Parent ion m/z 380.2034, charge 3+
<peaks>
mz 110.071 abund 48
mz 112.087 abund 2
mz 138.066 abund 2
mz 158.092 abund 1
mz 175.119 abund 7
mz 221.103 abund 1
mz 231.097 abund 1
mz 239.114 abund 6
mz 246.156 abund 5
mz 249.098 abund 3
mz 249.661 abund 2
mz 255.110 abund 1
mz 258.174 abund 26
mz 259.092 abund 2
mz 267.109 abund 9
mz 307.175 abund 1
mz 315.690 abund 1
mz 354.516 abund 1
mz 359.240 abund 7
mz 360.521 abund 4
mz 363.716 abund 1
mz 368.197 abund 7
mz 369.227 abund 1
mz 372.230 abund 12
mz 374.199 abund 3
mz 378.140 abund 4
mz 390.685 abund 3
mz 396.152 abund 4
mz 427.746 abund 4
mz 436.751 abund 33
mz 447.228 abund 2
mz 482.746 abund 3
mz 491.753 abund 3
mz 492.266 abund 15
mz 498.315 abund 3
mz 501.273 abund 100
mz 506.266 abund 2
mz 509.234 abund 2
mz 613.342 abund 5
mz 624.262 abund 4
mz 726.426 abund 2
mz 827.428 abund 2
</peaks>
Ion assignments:
501.273,y8++
110.071,immonium H
436.751,y7++
258.174,y4++
492.266,y8-H2O++
372.230,y6++
267.109,b2
175.119,y1
359.240,y3
239.114,a2
246.156,y2
613.342,y5-NH3
396.152,b3
624.262,b5
427.746,y7-H2O++
378.140,b3-H2O
390.685,b6++
249.098,b2-H2O
374.199,precursor-H2O+++
498.315,y4-NH3
482.746,b8++
249.661,y4-NH3++
509.234,b4
726.426,y6-NH3
447.228,b7++
259.092,int(EE)
112.087,immonium R-NH3
231.097,int(EE-CO)
307.175,y5-NH3++
158.092,y1-NH3
363.716,y6-NH3++
315.690,y5++
Best hit: HEELDRLAR [very high, 99%]
PTMs: none
Formula: C47H79N17O16
Calculated monoisotopic mass: 1137.5891 Da
Error: -0.6 ppm
Matched intensity: 93%
Precursor neutral mass: 1137.588 Da
Stretches of unproven order: none

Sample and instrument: Recorded for this sample: run type: standard. Ions fragmented via HCD. Origin: chemical peptide synthesis.